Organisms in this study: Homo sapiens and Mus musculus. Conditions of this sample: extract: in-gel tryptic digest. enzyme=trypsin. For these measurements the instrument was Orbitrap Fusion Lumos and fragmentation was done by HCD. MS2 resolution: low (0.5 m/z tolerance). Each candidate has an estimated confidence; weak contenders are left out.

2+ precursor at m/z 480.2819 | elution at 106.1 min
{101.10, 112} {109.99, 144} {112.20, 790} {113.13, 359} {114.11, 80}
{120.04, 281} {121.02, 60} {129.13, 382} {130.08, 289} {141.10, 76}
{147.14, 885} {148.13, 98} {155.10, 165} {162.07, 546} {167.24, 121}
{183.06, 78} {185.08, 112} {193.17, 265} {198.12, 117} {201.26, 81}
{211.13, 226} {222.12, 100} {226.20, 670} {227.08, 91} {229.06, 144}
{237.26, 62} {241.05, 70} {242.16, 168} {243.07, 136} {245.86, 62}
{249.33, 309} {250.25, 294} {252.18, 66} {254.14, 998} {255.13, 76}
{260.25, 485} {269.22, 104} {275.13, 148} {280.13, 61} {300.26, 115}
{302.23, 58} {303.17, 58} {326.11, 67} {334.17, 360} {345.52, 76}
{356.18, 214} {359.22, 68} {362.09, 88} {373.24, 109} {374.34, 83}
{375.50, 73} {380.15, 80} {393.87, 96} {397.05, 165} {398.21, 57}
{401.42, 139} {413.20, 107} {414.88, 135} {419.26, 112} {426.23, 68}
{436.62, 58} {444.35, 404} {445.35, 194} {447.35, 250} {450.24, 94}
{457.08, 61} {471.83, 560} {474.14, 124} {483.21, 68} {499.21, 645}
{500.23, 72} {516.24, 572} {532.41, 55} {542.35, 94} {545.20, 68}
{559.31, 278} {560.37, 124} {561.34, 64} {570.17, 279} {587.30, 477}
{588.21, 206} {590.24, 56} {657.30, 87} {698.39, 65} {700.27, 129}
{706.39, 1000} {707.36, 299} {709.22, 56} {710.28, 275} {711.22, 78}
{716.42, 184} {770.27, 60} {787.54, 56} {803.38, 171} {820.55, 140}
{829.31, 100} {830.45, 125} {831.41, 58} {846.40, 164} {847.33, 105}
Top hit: [+26.0157]-INFDALLK 0.90
Calculated mass: 958.5488 Da; Bond coverage: 7 of 7; Residues the ladder does not order: none
Ions assigned:
* 147.14 = y1
* 260.25 = y2
* 444.35 = y4
* 559.31 = y5
* 706.39 = y6
* 820.55 = y7
* 254.14 = b2
* 516.24 = b4
* 587.30 = b5
* 129.13 = y1-H2O
* 242.16 = y2-H2O
* 542.35 = y5-NH3
* 237.26 = b2-NH3
* 499.21 = b4-NH3
* 112.20 = a1
* 226.20 = a2
* 373.24 = y3 or a3
* 120.04 = immonium F
* 500.23 = b4-NH3 isotope
* 560.37 = y5 isotope
* 588.21 = b5 isotope
* 707.36 = y6 isotope